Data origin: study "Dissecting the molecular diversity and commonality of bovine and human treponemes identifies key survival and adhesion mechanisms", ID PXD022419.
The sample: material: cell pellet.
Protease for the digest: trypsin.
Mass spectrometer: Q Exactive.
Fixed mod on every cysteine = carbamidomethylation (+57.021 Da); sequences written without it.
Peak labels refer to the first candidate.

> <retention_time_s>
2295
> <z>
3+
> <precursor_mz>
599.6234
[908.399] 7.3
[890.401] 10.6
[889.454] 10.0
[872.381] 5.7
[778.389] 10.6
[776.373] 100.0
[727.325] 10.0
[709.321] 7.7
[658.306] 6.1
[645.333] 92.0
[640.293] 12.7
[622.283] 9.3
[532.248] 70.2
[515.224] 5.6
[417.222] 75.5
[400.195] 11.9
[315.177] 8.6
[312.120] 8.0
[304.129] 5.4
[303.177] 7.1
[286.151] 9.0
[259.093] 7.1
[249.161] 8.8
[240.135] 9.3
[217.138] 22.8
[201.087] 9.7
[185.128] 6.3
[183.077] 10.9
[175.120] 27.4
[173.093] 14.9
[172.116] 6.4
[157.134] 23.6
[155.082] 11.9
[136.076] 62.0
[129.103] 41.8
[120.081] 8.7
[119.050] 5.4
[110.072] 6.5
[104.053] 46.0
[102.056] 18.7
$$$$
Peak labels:
102.056 → a1
104.053 → imm M
136.076 → imm Y
173.093 → a2
175.120 → y1
183.077 → b2-H2O
201.087 → b2
259.093 → EE internal
286.151 → y2-NH3
303.177 → y2
312.120 → b3-H2O
400.195 → y3-NH3
417.222 → y3
515.224 → y4-NH3
532.248 → y4
640.293 → b6-H2O
645.333 → y5
658.306 → b6
727.325 → b7-H2O
776.373 → y6
889.454 → y7
890.401 → b8-H2O
908.399 → b8
Potential peptides:
  EAEEKASYIMLDNQR (secure, 99%)
Mass error: +4.1 ppm | Bonds covered: 9 of 14 | Precursor neutral mass: 1795.848 Da | Residues whose order the peaks leave open: E1-A2, E3-A6, S7-Y8